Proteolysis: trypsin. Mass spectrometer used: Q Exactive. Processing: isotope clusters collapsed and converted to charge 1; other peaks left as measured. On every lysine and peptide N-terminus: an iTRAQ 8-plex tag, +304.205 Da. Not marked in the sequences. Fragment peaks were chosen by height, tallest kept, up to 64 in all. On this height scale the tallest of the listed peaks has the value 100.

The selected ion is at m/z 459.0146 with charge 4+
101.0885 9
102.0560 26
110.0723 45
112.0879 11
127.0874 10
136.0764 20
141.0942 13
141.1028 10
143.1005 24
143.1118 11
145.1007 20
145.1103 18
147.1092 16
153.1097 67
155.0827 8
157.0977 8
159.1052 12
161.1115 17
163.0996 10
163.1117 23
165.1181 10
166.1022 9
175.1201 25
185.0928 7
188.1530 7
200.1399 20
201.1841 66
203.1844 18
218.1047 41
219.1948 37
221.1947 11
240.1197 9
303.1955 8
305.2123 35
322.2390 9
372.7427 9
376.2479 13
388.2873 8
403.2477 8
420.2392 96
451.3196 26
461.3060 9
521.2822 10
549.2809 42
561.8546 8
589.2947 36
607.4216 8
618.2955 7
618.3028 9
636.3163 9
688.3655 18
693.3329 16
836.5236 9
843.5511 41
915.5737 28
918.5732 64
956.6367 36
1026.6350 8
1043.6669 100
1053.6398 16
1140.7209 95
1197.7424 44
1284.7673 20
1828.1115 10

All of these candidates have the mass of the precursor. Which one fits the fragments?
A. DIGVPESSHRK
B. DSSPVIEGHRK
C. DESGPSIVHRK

Answer: C
Matched b and y ions stand at 4 for A, 4 for B and 13 for C.

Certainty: 99%
Peak labels: 1043.6669 = y6; 420.2392 = b1; 1140.7209 = y7; 110.0723 = imm(H); 1197.7424 = y8; 549.2809 = b2; 843.5511 = y4; 956.6367 = y5; 305.2123 = tag ion; 451.3196 = y1; 102.0560 = imm(E); 1284.7673 = y9; 693.3329 = b4; 112.0879 = imm(R-NH3); 521.2822 = a2; 127.0874 = int(GP-CO); 618.3028 = b3-H2O; 636.3163 = b3; 372.7427 = y3++; 1026.6350 = y6-NH3; 157.0977 = int(PS-CO); 561.8546 = y7-H2O++; 607.4216 = y2; 155.0827 = int(GP); 185.0928 = int(PS)